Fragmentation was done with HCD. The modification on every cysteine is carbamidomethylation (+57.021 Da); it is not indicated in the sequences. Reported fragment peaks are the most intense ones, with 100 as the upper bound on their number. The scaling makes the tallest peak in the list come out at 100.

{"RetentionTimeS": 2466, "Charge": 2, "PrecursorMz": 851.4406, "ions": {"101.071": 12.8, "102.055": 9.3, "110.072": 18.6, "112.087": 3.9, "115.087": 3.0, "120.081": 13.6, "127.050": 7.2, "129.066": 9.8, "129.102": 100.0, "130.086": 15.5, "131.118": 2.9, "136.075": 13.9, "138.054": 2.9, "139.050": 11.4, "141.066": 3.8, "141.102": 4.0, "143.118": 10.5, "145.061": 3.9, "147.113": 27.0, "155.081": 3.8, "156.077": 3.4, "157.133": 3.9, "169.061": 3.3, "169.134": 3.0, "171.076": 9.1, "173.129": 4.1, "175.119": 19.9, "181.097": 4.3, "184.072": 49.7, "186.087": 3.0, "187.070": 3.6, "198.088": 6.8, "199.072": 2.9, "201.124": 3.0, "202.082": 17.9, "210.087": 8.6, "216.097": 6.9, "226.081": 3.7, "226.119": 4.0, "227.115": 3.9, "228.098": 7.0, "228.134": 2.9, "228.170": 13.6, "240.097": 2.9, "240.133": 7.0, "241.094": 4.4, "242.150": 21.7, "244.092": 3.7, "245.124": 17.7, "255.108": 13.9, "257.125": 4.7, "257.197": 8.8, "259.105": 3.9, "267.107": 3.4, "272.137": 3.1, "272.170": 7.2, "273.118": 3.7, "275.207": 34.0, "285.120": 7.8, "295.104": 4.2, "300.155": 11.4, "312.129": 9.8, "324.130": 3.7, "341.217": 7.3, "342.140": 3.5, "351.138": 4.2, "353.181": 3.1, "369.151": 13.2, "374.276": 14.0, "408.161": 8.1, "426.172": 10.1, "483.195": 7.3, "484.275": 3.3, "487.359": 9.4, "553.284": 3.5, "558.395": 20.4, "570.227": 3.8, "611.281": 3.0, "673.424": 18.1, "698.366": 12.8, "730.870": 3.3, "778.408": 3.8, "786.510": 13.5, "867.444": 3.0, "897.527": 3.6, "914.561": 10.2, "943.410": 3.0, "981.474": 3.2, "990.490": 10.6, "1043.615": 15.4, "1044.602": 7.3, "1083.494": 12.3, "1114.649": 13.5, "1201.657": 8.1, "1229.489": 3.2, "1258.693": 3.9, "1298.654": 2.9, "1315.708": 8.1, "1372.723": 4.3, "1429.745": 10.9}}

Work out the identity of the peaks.
| m/z | ion |
|---|---|
| 147.113 | y1 +K |
| 275.207 | y2 +K |
| 374.276 | y3 +V |
| 487.359 | y4 +L |
| 558.395 | y5 +A |
| 673.424 | y6 +D |
| 786.510 | y7 +L |
| 914.561 | y8 +Q |
| 1043.615 | y9 +E |
| 1114.649 | y10 +A |
| 1201.657 | y11 +S |
| 1258.693 | y12 +G |
| 1315.708 | y13 +G |
| 1372.723 | y14 +G |
| 1429.745 | y15 +G |
| 145.061 | b2 +GS |
| 202.082 | b3 +G |
| 273.118 | b4 +A |
| 129.102 | y1-H2O |
| 130.086 | y1-NH3 |
| 257.197 | y2-H2O |
| 897.527 | y8-NH3 |
| 127.050 | b2-H2O |
| 184.072 | b3-H2O |
| 255.108 | b4-H2O |
| 312.129 | b5-H2O |
| 369.151 | b6-H2O |
| 426.172 | b7-H2O |
| 483.195 | b8-H2O |
| 570.227 | b9-H2O |
| 245.124 | a4 |
| 186.087 | int(GAG) |
| 198.088 | int(SGA-H2O) |
| 216.097 | int(SGA) |
| 259.105 | int(GGGS) |
| 300.155 | int(LDA) |
| 101.071 | imm(Q) |
| 102.055 | imm(E) |

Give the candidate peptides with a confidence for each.
- GSGAGGGGSAEQLDALVKK | very strong

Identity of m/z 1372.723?
m/z 1372.723: y14, the last 14 residues (GGGSAEQLDALVKK), charge 1+.